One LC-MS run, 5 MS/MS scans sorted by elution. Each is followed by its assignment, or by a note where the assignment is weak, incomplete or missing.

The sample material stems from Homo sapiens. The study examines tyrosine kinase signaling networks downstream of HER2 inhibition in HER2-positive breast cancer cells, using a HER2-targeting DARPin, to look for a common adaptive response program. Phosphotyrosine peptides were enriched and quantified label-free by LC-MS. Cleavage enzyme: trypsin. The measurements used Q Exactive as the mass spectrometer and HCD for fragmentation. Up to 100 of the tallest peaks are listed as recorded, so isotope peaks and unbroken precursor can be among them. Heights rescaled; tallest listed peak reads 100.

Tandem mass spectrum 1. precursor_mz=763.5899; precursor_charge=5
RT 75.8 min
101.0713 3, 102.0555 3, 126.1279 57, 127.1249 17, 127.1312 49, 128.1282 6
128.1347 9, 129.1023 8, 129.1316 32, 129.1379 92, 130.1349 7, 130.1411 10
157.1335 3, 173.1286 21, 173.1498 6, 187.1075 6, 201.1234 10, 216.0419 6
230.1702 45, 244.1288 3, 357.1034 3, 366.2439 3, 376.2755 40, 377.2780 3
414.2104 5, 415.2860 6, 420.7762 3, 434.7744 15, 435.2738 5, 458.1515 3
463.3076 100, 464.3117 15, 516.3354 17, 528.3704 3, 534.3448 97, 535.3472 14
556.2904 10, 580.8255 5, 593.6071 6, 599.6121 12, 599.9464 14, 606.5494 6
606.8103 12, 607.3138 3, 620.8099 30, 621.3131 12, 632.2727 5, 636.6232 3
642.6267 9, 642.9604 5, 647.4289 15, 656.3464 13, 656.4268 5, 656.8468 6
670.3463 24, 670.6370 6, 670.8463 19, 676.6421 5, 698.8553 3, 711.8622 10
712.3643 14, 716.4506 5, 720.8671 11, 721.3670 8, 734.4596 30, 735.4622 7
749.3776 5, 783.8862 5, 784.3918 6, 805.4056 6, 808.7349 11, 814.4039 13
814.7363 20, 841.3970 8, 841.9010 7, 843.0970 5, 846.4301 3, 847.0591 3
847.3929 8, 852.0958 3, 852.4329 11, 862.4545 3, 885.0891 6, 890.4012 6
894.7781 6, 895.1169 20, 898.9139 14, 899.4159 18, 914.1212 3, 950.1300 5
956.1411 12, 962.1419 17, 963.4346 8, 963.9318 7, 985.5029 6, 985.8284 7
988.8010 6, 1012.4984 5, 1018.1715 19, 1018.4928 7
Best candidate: [TMT6plex]-SK[TMT6plex]GHY[Phospho]EVTGS[Phospho]DDETGK[TMT6plex]LQGSGVSLASK[TMT6plex]
How sure: medium
Not ruled out: [TMT6plex]-SK[TMT6plex]GHY[Phospho]EVT[Phospho]GSDDETGK[TMT6plex]LQGSGVSLASK[TMT6plex] [very low]
Positional isomers that this scan does not fully resolve.
Annotated peaks (first sequence): y2 (463.3076), y3 (534.3448), reporter (129.1379), reporter (126.1279), reporter (127.1312), cleaved tag (230.1702), y1 (376.2755), reporter (129.1316), b6²⁺ (620.8099), y5 (734.4596), b7²⁺ (670.3463), internal VT-CO (173.1286), b7²⁺ isotope (670.8463), b12-H3PO4²⁺ isotope (899.4159), reporter (127.1249), y3-H2O (516.3354), y2 isotope (464.3117), y4 (647.4289), b4²⁺ (434.7744), y3 isotope (535.3472), b12-H3PO4²⁺ (898.9139), b8-H2O²⁺ isotope (712.3643), b6²⁺ isotope (621.3131), b8²⁺ (720.8671), b8-H2O²⁺ (711.8622), b5²⁺ (556.2904), reporter (130.1411), internal VT (201.1234), reporter (128.1347), b13-H3PO4²⁺ (963.4346), b16³⁺ isotope (847.3929), b8²⁺ isotope (721.3670), b11-H3PO4²⁺ (841.3970), b11-H3PO4²⁺ isotope (841.9010), b13-H3PO4²⁺ isotope (963.9318), reporter (130.1349), y5 isotope (735.4622), b10-H3PO4²⁺ isotope (784.3918), reporter (128.1282), internal K[TMT6plex]G (415.2860), imm Y(ph) (216.0419), internal VS (187.1075), b10-H3PO4²⁺ (783.8862), internal GK[TMT6plex]LQ (656.4268), b9²⁺ (749.3776), y5-H2O (716.4506), b12³⁺ (632.2727), b6³⁺ (414.2104), b4²⁺ isotope (435.2738), internal SGV (244.1288), imm E (102.0555), internal GK[TMT6plex]L (528.3704), imm Q (101.0713), b16³⁺ (847.0591), y1 isotope (377.2780), b3²⁺ (366.2439)

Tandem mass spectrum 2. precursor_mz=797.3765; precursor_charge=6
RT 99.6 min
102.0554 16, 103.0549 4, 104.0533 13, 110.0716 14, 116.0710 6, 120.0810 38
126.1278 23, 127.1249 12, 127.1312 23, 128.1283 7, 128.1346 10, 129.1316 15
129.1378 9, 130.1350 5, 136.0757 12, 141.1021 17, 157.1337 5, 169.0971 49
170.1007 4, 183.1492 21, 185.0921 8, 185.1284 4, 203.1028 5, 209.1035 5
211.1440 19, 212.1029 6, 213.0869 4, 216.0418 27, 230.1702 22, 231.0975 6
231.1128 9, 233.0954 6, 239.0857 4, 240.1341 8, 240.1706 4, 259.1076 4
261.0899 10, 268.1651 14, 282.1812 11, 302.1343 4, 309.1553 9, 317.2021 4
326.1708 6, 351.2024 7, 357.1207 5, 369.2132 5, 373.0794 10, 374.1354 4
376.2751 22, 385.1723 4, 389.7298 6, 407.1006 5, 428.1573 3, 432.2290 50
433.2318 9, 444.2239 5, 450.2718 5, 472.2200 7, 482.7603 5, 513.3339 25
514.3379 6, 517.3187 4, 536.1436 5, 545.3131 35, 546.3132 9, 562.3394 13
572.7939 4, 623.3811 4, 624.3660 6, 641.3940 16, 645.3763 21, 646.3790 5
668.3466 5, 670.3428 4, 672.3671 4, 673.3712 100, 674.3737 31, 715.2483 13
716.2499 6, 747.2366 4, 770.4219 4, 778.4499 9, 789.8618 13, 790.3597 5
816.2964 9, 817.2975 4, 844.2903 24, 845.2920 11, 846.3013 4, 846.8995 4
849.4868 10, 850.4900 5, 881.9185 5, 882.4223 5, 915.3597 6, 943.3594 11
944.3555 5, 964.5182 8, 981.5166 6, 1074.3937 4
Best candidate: [TMT6plex]-SDLQPPNYY[Phospho]EVMEFDPLAPAVTTEAIY[Phospho]EEIDAHQHK[TMT6plex]
How sure: medium
Not ruled out: [TMT6plex]-SDLQPPNYYEVMEFDPLAPAVT[Phospho]TEAIY[Phospho]EEIDAHQHK[TMT6plex] [very low]; [TMT6plex]-SDLQPPNYYEVMEFDPLAPAVTT[Phospho]EAIY[Phospho]EEIDAHQHK[TMT6plex] [very low]
Positional isomers that this scan does not fully resolve.
Annotated peaks (first sequence): b4 (673.3712), b2 (432.2290), internal AP (169.0971), imm F (120.0810), b3 (545.3131), b4 isotope (674.3737), imm Y(ph) (216.0418), y2 (513.3339), internal PPNYY[Phospho]E (844.2903), reporter (126.1278), reporter (127.1312), y1 (376.2751), cleaved tag (230.1702), internal PL-CO (183.1492), a4 (645.3763), internal PL (211.1440), internal AP-CO (141.1021), y3 (641.3940), imm E (102.0554), reporter (129.1316), imm H (110.0716), internal PAV (268.1651), imm M (104.0533), y10²⁺ (789.8618), internal PPNYY[Phospho] (715.2483), reporter (127.1249), imm Y (136.0757), internal PLA (282.1812), internal PPNYY[Phospho]E isotope (845.2920), internal Y[Phospho]E (373.0794), reporter (128.1346), internal ME (261.0899), y5 (849.4868), b3 isotope (546.3132), y4 (778.4499), reporter (129.1378), internal PPN (309.1553), b2 isotope (433.2318), internal DP-CO (185.0921), y6 (964.5182), internal APA (240.1341), internal PPNY (472.2200), reporter (128.1283), y2 isotope (514.3379), internal ME-CO (233.0954), internal TE (231.0975), internal PPNYY[Phospho] isotope (716.2499), y4²⁺ (389.7298), internal DPL (326.1708), b7 (981.5166), internal PN (212.1029), y3-NH3 (624.3660), y10²⁺ isotope (790.3597), internal LA-CO (157.1337), reporter (130.1350), internal YY[Phospho] (407.1006), internal YY[Phospho]E (536.1436), y5 isotope (850.4900), y12²⁺ (881.9185), a4 isotope (646.3790), internal IY[Phospho] (357.1207), internal TT (203.1028), internal PLAPA (450.2718), y12²⁺ isotope (882.4223), y6²⁺ (482.7603), internal AH (209.1035), y9²⁺ (668.3466), internal PAVT (369.2132), a3 (517.3187), internal TEA (302.1343), internal PNYY[Phospho]E (747.2366), y3-H2O (623.3811), internal PNYY[Phospho]EV (846.3013), b1 (317.2021), internal DP (213.0869), b5 (770.4219), internal LA (185.1284), internal AP isotope (170.1007), internal AIY[Phospho] (428.1573)

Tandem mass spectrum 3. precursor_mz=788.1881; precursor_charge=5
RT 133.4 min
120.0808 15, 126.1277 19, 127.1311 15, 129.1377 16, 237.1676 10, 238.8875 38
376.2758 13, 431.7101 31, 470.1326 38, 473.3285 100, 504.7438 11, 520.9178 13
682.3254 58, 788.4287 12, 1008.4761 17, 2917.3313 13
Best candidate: [TMT6plex]-YSSDPTGALTEDSIDDTFLPVPEY[Phospho]INQSVPK[TMT6plex]
How sure: low
Not ruled out: [TMT6plex]-YSSDPTGALTEDSIDDTFLPVPEYINQS[Phospho]VPK[TMT6plex] [very low]
Positional isomers that this scan does not fully resolve.
Annotated peaks (first sequence): y2 (473.3285), b4 (682.3254), internal PEY[Phospho] (470.1326), reporter (126.1277), b8 (1008.4761), reporter (129.1377), imm F (120.0808), reporter (127.1311), y1 (376.2758), y2²⁺ (237.1676)

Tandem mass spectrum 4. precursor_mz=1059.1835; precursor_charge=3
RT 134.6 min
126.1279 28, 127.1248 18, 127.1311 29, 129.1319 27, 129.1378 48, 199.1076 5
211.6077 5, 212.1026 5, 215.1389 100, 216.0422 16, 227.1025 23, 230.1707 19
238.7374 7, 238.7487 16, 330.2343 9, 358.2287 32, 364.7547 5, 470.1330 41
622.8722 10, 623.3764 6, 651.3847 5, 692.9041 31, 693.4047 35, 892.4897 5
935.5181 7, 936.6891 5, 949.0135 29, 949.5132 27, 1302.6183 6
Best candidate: [TMT6plex]-GAPPSTFK[TMT6plex]GT[Phospho]PTAENPEY[Phospho]LGLDVPV
How sure: medium
Not ruled out: none found
Annotated peaks: y2 (215.1389), reporter (129.1378), internal PEY[Phospho] (470.1330), b10-H3PO4²⁺ isotope (693.4047), b2 (358.2287), b10-H3PO4²⁺ (692.9041), b15-H3PO4²⁺ (949.0135), reporter (127.1311), reporter (126.1279), b15-H3PO4²⁺ isotope (949.5132), reporter (129.1319), internal PE (227.1025), cleaved tag (230.1707), reporter (127.1248), imm Y(ph) (216.0422), b8²⁺ (622.8722), a2 (330.2343), b8²⁺ isotope (623.3764), internal NP (212.1026), b9²⁺ (651.3847), internal PT (199.1076)

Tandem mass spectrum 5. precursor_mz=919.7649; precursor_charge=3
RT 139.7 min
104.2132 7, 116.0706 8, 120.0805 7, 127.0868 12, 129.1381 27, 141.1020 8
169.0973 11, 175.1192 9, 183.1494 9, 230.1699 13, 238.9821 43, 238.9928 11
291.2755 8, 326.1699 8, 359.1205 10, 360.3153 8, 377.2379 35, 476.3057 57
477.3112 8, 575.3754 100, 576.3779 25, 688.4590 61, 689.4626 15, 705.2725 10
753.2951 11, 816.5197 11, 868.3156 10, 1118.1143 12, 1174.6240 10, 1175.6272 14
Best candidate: [TMT6plex]-FVVIQNEDLGPAS[Phospho]PLDSTFY[Phospho]R
How sure: medium
Not ruled out: [TMT6plex]-FVVIQNEDLGPAS[Phospho]PLDS[Phospho]TFYR [very low]; [TMT6plex]-FVVIQNEDLGPAS[Phospho]PLDST[Phospho]FYR [very low]
Positional isomers that this scan does not fully resolve.
Annotated peaks (first sequence): b3 (575.3754), b4 (688.4590), b2 (476.3057), b1 (377.2379), reporter (129.1381), b3 isotope (576.3779), b4 isotope (689.4626), b8 isotope (1175.6272), cleaved tag (230.1699), y5 (753.2951), internal PA (169.0973), b5 (816.5197), y6 (868.3156), b8 (1174.6240), internal NED (359.1205), y1 (175.1192), internal PA-CO (141.1020), b2 isotope (477.3112), internal PLD (326.1699), imm F (120.0805)